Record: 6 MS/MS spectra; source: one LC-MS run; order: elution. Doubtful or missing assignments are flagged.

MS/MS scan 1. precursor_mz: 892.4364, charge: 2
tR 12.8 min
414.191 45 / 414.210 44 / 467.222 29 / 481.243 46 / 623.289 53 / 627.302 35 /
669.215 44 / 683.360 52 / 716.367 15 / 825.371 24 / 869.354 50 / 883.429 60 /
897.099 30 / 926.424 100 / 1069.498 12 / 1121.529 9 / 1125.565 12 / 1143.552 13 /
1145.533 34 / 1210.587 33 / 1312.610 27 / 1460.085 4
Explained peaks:
  623.289 y_6+
  926.424 y_9+ +TTT
  1210.587 y_13+
  716.367 b_9+
  1121.529 y_12-H2O+
  883.429 p-H2O++
Possible identities:
* AAASTATAAAATTTGC[Carbamidomethyl]TGTK, 0.80

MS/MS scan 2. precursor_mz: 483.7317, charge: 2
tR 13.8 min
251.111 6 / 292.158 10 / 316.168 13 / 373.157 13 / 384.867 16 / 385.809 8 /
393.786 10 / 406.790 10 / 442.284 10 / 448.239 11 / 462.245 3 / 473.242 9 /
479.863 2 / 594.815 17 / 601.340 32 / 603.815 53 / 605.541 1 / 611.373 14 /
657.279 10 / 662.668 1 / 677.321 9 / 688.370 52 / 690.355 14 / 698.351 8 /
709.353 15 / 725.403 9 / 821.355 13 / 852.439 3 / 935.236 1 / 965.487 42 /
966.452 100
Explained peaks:
  473.242 y_3+ +YYK
  601.340 y_4+ +K
  688.370 y_5+ +S
  657.279 b_5+
  966.452 p+
Possible identities:
* DYSKYYK, 0.75

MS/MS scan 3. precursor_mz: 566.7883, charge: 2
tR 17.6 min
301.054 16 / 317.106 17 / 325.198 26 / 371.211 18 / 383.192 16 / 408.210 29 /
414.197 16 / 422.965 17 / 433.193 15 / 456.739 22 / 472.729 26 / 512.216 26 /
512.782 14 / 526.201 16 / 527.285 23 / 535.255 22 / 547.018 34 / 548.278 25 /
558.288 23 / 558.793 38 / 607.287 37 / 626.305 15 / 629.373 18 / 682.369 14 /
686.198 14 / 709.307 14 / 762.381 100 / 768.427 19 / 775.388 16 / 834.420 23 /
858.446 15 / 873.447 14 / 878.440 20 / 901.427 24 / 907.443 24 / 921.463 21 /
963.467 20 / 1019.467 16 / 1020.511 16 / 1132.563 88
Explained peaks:
  535.255 y_4+
  762.381 y_7+ +GVA
  1019.467 y_10+ +GEA
  527.285 b_6+
  408.210 y_8-H2O++
  472.729 y_9-H2O++
  1132.563 p+
Possible identities:
* LGEAGVAEVC[Carbamidomethyl]K, 0.65

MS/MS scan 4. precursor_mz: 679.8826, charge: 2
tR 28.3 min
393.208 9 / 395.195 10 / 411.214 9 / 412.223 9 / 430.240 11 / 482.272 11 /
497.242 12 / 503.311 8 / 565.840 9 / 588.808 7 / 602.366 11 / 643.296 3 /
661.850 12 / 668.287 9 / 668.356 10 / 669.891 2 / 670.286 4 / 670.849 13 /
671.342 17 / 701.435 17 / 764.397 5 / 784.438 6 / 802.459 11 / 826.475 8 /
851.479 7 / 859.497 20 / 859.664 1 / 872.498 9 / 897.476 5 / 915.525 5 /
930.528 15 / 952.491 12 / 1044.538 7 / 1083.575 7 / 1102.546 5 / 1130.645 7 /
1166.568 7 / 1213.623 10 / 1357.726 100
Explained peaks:
  602.366 y_5+
  701.435 y_6+ +V
  859.497 y_8+ +GT
  930.528 y_9+ +A
  1130.645 y_11+ +SL
  565.840 y_11++
Possible identities:
* EVSLAGTVLREGK, 0.80

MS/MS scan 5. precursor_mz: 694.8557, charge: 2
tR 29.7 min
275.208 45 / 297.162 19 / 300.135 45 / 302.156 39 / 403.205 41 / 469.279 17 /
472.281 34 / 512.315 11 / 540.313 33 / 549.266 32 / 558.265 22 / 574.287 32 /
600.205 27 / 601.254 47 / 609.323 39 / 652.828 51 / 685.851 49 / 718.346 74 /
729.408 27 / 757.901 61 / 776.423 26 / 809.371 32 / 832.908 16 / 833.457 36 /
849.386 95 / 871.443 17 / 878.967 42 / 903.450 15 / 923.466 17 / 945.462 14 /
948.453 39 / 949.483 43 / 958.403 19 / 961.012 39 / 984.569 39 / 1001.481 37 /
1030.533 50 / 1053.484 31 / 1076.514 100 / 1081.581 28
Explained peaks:
  718.346 y_8+
  849.386 y_9+ +M
  948.453 y_10+ +V
  1076.514 y_12+ +GA
  540.313 b_7+
  1001.481 y_11-H2O+
  923.466 b_12-H2O+
  512.315 a_7+
  685.851 p-H2O++
Possible identities:
* GAALGAVMGAAAGESR, 0.85
Stretches of unproven order: G1-L4, G5-A6, G9-R16

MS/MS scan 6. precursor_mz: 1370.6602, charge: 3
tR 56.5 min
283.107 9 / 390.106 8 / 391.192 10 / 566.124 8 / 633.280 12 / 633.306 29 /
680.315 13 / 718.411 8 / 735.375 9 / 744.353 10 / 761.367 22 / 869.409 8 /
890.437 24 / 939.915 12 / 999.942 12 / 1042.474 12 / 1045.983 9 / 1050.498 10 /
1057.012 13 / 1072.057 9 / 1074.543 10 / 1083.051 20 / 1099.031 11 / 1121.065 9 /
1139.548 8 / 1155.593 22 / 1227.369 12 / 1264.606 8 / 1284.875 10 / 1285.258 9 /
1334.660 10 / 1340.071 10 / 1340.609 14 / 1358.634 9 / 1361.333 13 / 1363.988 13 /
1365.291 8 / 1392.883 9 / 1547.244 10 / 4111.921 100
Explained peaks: nothing assigned
Possible identities: not identified

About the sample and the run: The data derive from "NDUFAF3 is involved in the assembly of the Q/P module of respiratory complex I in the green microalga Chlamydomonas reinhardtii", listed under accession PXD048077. Species: Chlamydomonas reinhardtii. The study asks how mitochondrial complex I, including the ferredoxin bridge and carbonic anhydrase domain, is assembled in Chlamydomonas reinhardtii, focusing on the assembly factor NDUFAF3. Mitochondria from a strain with C-terminally 3xFLAG-tagged NDUFAF3 were used for anti-FLAG immunoprecipitations, compared with wild-type mitochondria. Protein G immunoprecipitations with or without TYKY antibodies were also run, and interacting proteins were identified by mass spectrometry. Digestion of the proteins employed trypsin. Instrument = Q Exactive.